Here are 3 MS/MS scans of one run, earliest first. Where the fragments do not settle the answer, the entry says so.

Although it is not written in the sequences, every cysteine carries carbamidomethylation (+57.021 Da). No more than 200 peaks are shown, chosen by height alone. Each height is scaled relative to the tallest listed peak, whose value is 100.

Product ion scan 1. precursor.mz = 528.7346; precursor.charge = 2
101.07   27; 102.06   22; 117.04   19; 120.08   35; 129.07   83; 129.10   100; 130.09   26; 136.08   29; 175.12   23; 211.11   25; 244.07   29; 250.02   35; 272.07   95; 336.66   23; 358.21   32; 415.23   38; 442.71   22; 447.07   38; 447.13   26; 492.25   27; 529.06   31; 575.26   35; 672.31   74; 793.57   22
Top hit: (pyro)-QCLPCGPGGK
How sure: almost certain, 99%
Modifications: cyclisation to pyroglutamate on the N-terminus
Error: +1.7 ppm
Bond coverage: 5 of 9
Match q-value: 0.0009
Protein match: Vasopressin-neurophysin 2-copeptin (AVP, P01185)
Position in protein: 40-49
Labelled peaks: 101.07 -> immonium Q, 129.10 -> y1-H2O, 130.09 -> y1-NH3, 244.07 -> a2, 272.07 -> b2, 336.66 -> y7^2, 358.21 -> y4, 415.23 -> y5, 575.26 -> y6, 672.31 -> y7

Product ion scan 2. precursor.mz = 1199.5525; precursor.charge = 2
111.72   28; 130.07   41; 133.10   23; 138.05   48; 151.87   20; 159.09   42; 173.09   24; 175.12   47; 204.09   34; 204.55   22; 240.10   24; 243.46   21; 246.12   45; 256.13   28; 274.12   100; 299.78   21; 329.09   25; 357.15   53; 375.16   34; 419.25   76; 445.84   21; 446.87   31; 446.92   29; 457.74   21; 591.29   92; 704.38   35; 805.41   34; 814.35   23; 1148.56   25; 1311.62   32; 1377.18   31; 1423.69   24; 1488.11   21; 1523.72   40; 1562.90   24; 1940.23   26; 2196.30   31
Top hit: SWTATTYM(ox)EYETLTLGDMIR
How sure: highly likely, 90%
Modifications: oxidation on M8
Error: +1.5 ppm
Bond coverage: 7 of 19
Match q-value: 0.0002
Protein match: Dipeptidyl peptidase 1 (CTSC, P53634)
Position in protein: 184-203
Labelled peaks: 159.09 -> immonium W, 173.09 -> int(TA), 175.12 -> y1, 246.12 -> a2, 274.12 -> b2, 357.15 -> b3-H2O, 375.16 -> b3, 419.25 -> y3, 591.29 -> y5, 704.38 -> y6, 805.41 -> y7, 1423.69 -> y12-NH3

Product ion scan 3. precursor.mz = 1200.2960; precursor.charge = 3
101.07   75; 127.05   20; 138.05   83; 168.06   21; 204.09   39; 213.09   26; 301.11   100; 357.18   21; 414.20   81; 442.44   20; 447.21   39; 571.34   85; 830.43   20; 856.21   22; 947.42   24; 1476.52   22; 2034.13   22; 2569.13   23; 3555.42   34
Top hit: GDQLILNLNNISSDRIQLMNSGIGWFQPDVLK
How sure: about even, 60%
Other contenders: anything else - about even, 40%
Labelled peaks: 101.07 -> immonium Q, 301.11 -> b3, 357.18 -> int(DQL), 414.20 -> b4, 571.34 -> y5

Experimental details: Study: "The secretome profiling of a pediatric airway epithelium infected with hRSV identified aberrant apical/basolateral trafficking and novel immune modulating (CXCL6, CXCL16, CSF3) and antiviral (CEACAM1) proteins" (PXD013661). This one is from Homo sapiens. Secretome of well-differentiated pediatric bronchial epithelial cultures was profiled after hRSV infection or mock infection. Apical and basolateral secretions were collected at 96 hours post-infection from cultures of three donors and compared by label-free proteomics. TCA/acetone precipitation, RapiGest, reduction/alkylation, trypsin digestion, C18 stage-tip desalting; nanoLC (C18, 90 min gradient) on Q Exactive, data-dependent HCD, label-free. Sample details: material: well-differentiated pediatric bronchial epithelial cell culture secretome; time: 96 hours post-infection. Protein digestion was performed with trypsin. Instrument and fragmentation method: Q Exactive, HCD.